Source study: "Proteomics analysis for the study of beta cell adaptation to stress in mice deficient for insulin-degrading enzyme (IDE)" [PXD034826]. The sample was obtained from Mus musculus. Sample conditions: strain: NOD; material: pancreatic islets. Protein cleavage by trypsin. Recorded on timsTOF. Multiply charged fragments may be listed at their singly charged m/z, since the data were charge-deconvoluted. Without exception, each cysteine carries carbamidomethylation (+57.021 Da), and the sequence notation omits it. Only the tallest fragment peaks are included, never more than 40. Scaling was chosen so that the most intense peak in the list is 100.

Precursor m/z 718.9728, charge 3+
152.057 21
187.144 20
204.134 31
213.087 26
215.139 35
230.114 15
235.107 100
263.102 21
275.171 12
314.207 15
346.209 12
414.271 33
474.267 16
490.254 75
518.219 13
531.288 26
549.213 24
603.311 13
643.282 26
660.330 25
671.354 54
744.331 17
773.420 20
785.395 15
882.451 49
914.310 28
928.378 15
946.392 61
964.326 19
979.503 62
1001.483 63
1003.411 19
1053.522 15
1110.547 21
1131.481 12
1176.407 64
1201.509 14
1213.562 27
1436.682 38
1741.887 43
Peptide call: DFSEDQGYPDPPNPCPLGK with a sodium ion in place of a proton (+21.982 Da) (unlocalised) (weak, 40%)
Precursor neutral mass: 2153.897 Da
Labelled peaks:
152.057 21 unknown
187.144 20 unknown
204.134 31 y2+
213.087 26 int. PD
215.139 35 unknown
230.114 15 unknown
235.107 100 a2+
263.102 21 b2+
275.171 12 unknown
314.207 15 unknown
346.209 12 unknown
414.271 33 y4+
474.267 16 unknown
490.254 75 y9++
518.219 13 unknown
531.288 26 unknown
549.213 24 unknown
603.311 13 unknown
643.282 26 unknown
660.330 25 unknown
671.354 54 y6+
744.331 17 unknown
773.420 20 unknown
785.395 15 y7+
882.451 49 y8+
914.310 28 unknown
928.378 15 unknown
946.392 61 unknown
964.326 19 b8+
979.503 62 y9+
1001.483 63 unknown
1003.411 19 unknown
1053.522 15 unknown
1110.547 21 unknown
1131.481 12 unknown
1176.407 64 b10+
1201.509 14 unknown
1213.562 27 unknown
1436.682 38 unknown
1741.887 43 unknown